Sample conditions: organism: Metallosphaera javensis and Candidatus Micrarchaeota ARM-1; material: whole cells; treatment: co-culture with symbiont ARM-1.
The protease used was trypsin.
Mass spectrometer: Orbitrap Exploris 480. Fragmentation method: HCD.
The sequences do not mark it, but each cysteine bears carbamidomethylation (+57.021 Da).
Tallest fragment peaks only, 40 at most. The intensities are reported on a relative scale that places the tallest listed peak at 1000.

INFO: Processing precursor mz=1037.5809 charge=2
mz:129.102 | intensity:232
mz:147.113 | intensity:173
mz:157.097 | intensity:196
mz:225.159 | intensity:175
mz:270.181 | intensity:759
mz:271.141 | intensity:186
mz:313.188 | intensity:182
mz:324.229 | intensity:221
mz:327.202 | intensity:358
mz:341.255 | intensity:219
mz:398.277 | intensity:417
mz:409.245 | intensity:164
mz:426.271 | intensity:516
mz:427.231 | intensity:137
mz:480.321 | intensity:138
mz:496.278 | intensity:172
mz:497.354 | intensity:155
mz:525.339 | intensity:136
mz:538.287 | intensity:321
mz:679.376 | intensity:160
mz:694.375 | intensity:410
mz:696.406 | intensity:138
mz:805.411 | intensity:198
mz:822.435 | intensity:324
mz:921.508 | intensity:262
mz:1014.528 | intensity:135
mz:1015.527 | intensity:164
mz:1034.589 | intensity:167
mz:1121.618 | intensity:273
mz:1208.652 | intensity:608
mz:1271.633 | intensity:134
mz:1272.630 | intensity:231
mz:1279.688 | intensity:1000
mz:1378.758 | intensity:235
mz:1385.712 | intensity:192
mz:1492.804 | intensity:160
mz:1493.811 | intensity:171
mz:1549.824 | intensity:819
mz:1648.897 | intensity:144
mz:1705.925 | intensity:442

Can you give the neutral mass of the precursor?
It comes to 2073.147 Da, via (m/z − 1.00728) × 2.

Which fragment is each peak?
y1 (147.113), y3 (409.245), y4 (538.287), y6 (694.375), y7 (822.435), y8 (921.508), y9 (1034.589), y10 (1121.618), y11 (1208.652), y12 (1279.688), y13 (1378.758), y14 (1492.804), y15 (1549.824), y16 (1648.897), y17 (1705.925), b2 (157.097), b3 (270.181), b5 (426.271), b6 (525.339), b8 (696.406), y7-17 (805.411), b8-17 (679.376), a2 (129.102), a5 (398.277), int. VGN (271.141), int. VGVG (313.188), int. GIVG (327.202), y14 M+1 (1493.811)

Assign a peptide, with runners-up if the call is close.
VGIVGVGNVASSLVQGVEYVK
ID confidence: very strong
Alternatives: none found

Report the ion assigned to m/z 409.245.
You are looking at y3 at m/z 409.245, which corresponds to the last 3 residues (YVK), charge 1+.

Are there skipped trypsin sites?
Missed cleavages: none.